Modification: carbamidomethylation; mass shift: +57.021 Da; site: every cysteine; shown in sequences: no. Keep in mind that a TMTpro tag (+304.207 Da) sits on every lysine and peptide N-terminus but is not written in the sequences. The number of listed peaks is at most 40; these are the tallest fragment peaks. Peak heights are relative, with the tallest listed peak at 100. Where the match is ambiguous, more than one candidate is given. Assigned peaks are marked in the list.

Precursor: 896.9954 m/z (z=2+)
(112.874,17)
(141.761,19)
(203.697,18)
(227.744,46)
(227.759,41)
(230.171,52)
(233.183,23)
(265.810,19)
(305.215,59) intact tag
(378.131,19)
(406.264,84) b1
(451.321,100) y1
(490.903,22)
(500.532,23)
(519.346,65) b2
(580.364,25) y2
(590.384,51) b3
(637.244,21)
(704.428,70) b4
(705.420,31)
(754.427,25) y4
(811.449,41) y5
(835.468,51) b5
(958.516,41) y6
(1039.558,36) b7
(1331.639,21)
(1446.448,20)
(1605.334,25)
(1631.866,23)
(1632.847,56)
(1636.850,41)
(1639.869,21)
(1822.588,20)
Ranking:
* TIANMFGSSEK (prob. 99%)
Modified residues: only the fixed ones; Mass error: +4.3 ppm; Share of listed intensity explained: 53%; Organism: Homo sapiens

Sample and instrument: The origin of the sample is Homo sapiens. Sample conditions: material: cells. The peptides come from proteins digested with trypsin. Peptide fragmentation: HCD.